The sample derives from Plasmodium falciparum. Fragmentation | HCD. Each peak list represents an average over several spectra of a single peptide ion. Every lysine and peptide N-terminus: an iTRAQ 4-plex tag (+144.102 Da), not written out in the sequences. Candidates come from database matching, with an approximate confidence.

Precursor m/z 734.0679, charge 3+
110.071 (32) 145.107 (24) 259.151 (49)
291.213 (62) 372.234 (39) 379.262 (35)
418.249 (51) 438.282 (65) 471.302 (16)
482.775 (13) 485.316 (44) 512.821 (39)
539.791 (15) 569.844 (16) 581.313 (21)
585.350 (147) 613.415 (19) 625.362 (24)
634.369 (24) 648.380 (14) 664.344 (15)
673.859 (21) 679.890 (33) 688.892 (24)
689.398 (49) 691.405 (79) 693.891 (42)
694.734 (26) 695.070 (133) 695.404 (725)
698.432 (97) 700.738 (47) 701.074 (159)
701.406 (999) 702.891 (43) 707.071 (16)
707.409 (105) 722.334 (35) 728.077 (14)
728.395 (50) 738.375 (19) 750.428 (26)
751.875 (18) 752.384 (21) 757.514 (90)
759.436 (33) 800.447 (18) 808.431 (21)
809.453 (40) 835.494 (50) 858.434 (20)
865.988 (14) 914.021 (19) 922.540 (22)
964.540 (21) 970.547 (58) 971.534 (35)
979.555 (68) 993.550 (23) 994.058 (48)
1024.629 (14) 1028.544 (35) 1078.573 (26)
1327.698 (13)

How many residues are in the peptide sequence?
The peptide has 14 residues.

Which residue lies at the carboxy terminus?
That is lysine (K).

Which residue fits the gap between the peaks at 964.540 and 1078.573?
That is a gap of 114.033, so it matches asparagine (N) (residue mass 114.043).

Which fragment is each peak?
291.21: y1 +K; 438.28: y2 +F; 585.35: y3 +F; 698.43: y4 +L; 835.49: y5 +H; 418.25: y5^2+; 964.54: y6 +E; 482.78: y6^2+; 1078.57: y7 +N; 539.79: y7^2+; 722.33: y10^2+ +PST(ph); 858.43: y11^2+ +K; 971.53: y13^2+ +LI; 259.15: b1 +N; 372.23: b2 +L; 485.32: b3 +I; 757.51: b4 +K; 379.26: b4^2+; 471.30: b6^2+ +PS; 751.88: b10^2+; 808.43: b11^2+ +L; 581.31: y8-H3PO4^2+; 809.45: y11-H3PO4^2+; 865.99: y12-H3PO4^2+; 922.54: y13-H3PO4^2+; 1024.63: b7-H3PO4; 512.82: b7-H3PO4^2+; 569.84: b8-H3PO4^2+; 634.37: b9-H3PO4^2+; 702.89: b10-H3PO4^2+; 759.44: b11-H3PO4^2+; 701.41: precursor-H3PO4^3+; 728.40: precursor-NH3^3+; 110.07: immonium H; 145.11: intact tag; 752.38: b10^2+ M+1

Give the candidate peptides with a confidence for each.
NLIKPST(ph)NEHLFFK, probable / NLIKPS(ph)TNEHLFFK, unlikely
The peaks do not settle the modification site.